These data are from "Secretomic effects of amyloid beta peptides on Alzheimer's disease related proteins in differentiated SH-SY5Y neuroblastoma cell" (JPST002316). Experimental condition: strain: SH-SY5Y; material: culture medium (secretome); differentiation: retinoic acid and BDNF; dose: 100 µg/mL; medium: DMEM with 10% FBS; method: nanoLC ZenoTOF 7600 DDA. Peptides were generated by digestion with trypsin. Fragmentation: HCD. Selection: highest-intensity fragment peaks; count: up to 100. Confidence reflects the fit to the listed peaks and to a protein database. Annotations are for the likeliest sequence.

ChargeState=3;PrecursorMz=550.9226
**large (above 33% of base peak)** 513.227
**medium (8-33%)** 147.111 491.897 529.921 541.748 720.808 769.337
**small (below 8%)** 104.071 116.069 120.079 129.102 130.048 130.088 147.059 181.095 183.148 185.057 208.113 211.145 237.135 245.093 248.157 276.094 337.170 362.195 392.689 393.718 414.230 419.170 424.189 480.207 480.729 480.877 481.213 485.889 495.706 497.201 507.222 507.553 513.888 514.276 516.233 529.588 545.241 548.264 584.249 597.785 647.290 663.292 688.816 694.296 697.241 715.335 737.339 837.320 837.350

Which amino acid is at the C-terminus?
Lysine, symbol K.

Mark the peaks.
147.111 y1 +K, 248.157 y2 +T, 548.264 y5 +EGN, 663.292 y6 +D, 837.350 y7 +C[+71.0371], 419.170 y7++, 647.290 y11++, 720.808 y12++ +M[+15.9949], 769.337 y13++ +P, 513.227 y13+++, 211.145 b2 +LP, 715.335 b6, 129.102 y1-H2O, 130.088 y1-NH3, 116.069 y2-NH3++, 183.148 a2, 529.588 prec-CH4SO+++, 545.241 prec-NH3+++

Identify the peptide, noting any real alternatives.
LPM[+15.9949]NKDVC[+71.0371]DEGNTK - 0.90